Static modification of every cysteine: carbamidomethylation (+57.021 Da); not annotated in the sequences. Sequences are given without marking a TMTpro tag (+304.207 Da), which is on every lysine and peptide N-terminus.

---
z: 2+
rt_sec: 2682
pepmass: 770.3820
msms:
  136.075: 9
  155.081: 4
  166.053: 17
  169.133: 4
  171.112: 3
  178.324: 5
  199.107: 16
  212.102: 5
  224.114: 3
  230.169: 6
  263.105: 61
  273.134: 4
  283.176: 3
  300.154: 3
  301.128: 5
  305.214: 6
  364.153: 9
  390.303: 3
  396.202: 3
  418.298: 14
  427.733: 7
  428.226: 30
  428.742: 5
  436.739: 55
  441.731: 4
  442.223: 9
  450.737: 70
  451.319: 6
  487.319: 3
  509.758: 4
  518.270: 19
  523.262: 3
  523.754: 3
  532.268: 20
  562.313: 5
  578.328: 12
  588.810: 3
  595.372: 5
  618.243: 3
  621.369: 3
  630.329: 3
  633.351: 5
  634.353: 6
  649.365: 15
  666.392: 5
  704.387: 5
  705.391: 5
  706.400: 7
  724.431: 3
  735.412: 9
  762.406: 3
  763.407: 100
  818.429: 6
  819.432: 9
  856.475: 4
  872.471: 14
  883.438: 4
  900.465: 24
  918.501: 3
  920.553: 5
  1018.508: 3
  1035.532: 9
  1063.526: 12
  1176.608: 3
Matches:
1) ICANHYITPM(ox)	confident
Chemical formula: C61[13C]7H107N15[15N]2O19S2
Mass error: -3.4 ppm
Matched intensity: 65%
Protein match: Ran-specific GTPase-activating protein (RANBP1, P43487)
Location: 98-107
Termini: one end was not made by the enzyme
Fragment matches:
136.075 Y immonium
166.053 y1
199.107 y2-CH4SO
263.105 y2
273.134 internal HY-CO
300.154 y3-CH4SO
301.128 internal HY
305.214 whole tag
364.153 y3
390.303 a1
418.298 b1
441.731 b5-H2O++
442.223 b5-NH3++
450.737 b5++
523.262 b6-H2O++
523.754 b6-NH3++
532.268 b6++
578.328 b2
588.810 b7++
621.369 a3
630.329 b8-H2O++
649.365 b3
735.412 a4
763.407 b4
872.471 a5
883.438 b5-NH3
900.465 b5
1035.532 a6
1063.526 b6
1176.608 b7

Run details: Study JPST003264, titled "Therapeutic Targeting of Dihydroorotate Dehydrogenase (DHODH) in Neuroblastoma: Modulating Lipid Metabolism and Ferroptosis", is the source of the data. Sample organism: Homo sapiens. Recorded for this sample: strain: SK-N-BE(2)C; material: cells; medium: DMEM with 10% fetal bovine serum; mixed conditions: Regorafenib vs DMSO vehicle, DHODH shRNA knockdown vs LacZ control; fraction: fraction 7. Cleaved with trypsin. MS instrument: Orbitrap Fusion Lumos | fragmentation: HCD.